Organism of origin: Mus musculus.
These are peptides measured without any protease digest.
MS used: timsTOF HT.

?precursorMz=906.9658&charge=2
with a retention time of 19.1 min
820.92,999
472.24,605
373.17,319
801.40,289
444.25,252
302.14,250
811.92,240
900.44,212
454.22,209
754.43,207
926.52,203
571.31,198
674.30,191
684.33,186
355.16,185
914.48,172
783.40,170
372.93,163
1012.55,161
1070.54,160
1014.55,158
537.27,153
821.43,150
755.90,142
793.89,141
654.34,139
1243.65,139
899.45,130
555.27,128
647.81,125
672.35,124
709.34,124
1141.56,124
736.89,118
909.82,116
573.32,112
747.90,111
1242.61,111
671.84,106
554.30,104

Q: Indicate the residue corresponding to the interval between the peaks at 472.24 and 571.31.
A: For a gap of 99.07, the match is valine (V), with residue mass 99.07.

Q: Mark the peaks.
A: 674.30: y6, 899.45: y8 +PK, 1012.55: y9 +I, 1141.56: y10 +E, 1242.61: y11 +T, 302.14: b3 +TAE, 373.17: b4 +A, 472.24: b5 +V, 571.31: b6 +V, 672.35: b7 +T, 801.40: b8 +E, 914.48: b9 +I, 820.92: b15^2, 747.90: y14-NH3^2, 355.16: b4-H2O, 454.22: b5-H2O, 654.34: b7-H2O, 783.40: b8-H2O, 811.92: b15-H2O^2

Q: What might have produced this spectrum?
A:
1) TAEAVVTEIPKEEKDPG (99%)

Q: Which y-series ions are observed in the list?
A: y6, y8, y9, y10 and y11.

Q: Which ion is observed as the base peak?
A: mz=820.92; ion=b15^2; description=the first 15 residues (TAEAVVTEIPKEEKD), charge 2+

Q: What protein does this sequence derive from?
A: 60 kDa heat shock protein, mitochondrial (Hspd1, P63038), residues 541 to 557.